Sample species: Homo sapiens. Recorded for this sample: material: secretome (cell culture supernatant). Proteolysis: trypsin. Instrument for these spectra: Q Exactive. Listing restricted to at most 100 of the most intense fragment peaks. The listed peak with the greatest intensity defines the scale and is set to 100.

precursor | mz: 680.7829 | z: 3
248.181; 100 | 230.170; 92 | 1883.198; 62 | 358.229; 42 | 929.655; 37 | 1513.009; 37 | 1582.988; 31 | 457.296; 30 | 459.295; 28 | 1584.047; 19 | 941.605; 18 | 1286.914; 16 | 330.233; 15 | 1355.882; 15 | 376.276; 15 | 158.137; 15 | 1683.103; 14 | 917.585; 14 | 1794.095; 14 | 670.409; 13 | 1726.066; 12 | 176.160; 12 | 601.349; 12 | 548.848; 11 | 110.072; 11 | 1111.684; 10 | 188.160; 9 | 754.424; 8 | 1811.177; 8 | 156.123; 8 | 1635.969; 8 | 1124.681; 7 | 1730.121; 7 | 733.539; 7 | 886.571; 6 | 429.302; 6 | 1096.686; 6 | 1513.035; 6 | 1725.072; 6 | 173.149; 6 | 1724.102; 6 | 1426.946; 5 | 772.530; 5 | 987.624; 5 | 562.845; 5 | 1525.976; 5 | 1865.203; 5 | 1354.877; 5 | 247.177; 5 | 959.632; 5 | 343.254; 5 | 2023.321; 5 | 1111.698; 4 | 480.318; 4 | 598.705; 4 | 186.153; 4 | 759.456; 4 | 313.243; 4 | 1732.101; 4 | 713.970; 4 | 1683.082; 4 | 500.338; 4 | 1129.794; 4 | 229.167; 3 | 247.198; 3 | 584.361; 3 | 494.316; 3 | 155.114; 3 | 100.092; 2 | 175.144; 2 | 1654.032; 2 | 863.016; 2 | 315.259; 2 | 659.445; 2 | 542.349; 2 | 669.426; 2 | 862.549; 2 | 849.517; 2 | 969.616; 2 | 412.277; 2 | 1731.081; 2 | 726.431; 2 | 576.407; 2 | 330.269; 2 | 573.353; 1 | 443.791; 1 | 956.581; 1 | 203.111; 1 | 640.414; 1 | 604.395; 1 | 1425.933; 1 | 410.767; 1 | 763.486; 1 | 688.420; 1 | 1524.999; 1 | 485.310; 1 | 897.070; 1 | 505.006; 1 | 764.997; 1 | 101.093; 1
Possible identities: {"[TMT6plex]-QVAPEK[TMT6plex]PVK[TMT6plex]K[TMT6plex]": 0.99}
Elemental formula: C83[13C]16H170N18[15N]4O22; Mass error: -0.5 ppm; Share of listed intensity explained: 37%; Taxon: Homo sapiens
Peak labels: 230.170 intact tag, 330.233 a1, 358.229 b1, 376.276 y1, 429.302 a2, 457.296 b2, 500.338 a3, 505.006 y7 3+, 584.361 int PEK[TMT6plex], 726.431 a5, 733.539 y2, 754.424 b5, 929.655 y4, 1111.684 b6, 1286.914 y5, 1513.009 y7, 1584.047 y8, 1683.103 y9